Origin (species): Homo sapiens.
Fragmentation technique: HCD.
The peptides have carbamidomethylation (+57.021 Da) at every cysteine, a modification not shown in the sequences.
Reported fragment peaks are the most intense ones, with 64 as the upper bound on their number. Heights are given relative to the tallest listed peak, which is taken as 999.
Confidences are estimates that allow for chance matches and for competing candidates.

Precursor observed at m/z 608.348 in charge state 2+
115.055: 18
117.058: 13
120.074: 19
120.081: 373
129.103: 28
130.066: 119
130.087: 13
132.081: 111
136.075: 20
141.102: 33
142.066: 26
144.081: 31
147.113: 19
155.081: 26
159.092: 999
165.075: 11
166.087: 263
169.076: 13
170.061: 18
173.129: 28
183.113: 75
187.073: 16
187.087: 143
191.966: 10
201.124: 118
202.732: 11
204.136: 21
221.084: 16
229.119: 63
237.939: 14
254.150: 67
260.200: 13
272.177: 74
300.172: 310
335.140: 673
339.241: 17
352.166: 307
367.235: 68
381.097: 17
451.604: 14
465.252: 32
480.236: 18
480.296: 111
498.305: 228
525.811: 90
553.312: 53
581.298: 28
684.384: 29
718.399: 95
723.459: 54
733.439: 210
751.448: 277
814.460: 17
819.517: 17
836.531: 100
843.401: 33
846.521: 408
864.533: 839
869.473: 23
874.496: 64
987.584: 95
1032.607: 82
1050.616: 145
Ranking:
- EVLRPGVLWF (secure, 99%)
Modifications: none
Elemental formula: C60H90N14O13
Calculated mass: 1214.6812 Da
Source protein: E3 ubiquitin-protein ligase MARCHF6 (MARCHF6, O60337)
Residues: 444-453
Residues the ladder does not order: E1-V2, P5-V7
Labelled peaks: 120.081 imm. F, 155.081 internal PG, 159.092 imm. W, 166.087 y1, 201.124 a2, 229.119 b2, 254.150 internal PGV, 272.177 internal LW-CO, 300.172 internal LW, 352.166 y2, 367.235 internal PGVL, 465.252 y3, 480.296 b4-H2O, 498.305 b4, 525.811 b9++, 553.312 internal PGVLW, 718.399 y6, 723.459 a7, 733.439 b7-H2O, 751.448 b7, 846.521 b8-H2O, 864.533 b8, 874.496 y7, 987.584 y8, 1032.607 b9-H2O, 1050.616 b9